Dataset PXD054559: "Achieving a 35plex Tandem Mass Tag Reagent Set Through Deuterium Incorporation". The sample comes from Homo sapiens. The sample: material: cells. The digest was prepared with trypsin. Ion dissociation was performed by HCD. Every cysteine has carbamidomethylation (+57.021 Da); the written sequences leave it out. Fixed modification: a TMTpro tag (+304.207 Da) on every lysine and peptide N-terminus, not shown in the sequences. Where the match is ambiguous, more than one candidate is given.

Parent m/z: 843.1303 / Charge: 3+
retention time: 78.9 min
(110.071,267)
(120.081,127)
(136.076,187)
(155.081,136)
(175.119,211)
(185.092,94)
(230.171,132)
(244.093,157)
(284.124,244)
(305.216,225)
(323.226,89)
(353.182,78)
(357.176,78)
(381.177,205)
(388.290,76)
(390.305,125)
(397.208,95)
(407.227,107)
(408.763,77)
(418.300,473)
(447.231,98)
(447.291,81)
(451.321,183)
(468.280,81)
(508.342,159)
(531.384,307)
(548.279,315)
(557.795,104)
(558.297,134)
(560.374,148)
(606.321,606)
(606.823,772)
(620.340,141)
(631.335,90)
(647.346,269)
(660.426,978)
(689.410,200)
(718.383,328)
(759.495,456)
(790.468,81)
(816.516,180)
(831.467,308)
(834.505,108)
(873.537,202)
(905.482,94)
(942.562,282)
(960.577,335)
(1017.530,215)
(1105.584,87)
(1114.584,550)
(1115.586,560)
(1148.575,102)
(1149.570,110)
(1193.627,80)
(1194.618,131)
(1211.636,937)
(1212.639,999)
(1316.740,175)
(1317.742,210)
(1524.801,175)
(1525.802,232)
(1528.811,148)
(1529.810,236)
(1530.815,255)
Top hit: ILEVGGSLQDPPGELAVTANSR
Est. probability: 99%
PTMs: only the fixed ones; Formula: C103[13C]7H184N28[15N]2O37; Theoretical neutral mass: 2526.3614 Da; Mass error: +3.0 ppm; Bonds covered: 16 of 21; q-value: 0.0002; From protein: Protein unc-45 homolog A (UNC45A, Q9H3U1); Protein positions: 347-368; Order taken from the database: L8-D10, G13-E14, A19-S21
Annotation: 155.081 -> internal PG, 175.119 -> y1, 244.093 -> internal QD, 284.124 -> internal PGE, 305.216 -> cleaved tag, 357.176 -> internal LQD, 381.177 -> internal PPGE, 390.305 -> a1, 397.208 -> internal PGEL, 418.300 -> b1, 447.231 -> y4, 531.384 -> b2, 548.279 -> y5, 557.795 -> y11^2+, 558.297 -> y11^2+ isotope, 606.321 -> y12^2+, 606.823 -> y12^2+ isotope, 647.346 -> y6, 660.426 -> b3, 718.383 -> y7, 759.495 -> b4, 816.516 -> b5, 831.467 -> y8, 873.537 -> b6, 942.562 -> b7-18, 960.577 -> b7, 1017.530 -> y10, 1114.584 -> y11, 1115.586 -> y11 isotope, 1193.627 -> y12-18, 1194.618 -> y12-17, 1211.636 -> y12, 1212.639 -> y12 isotope, 1316.740 -> b10, 1317.742 -> b10 isotope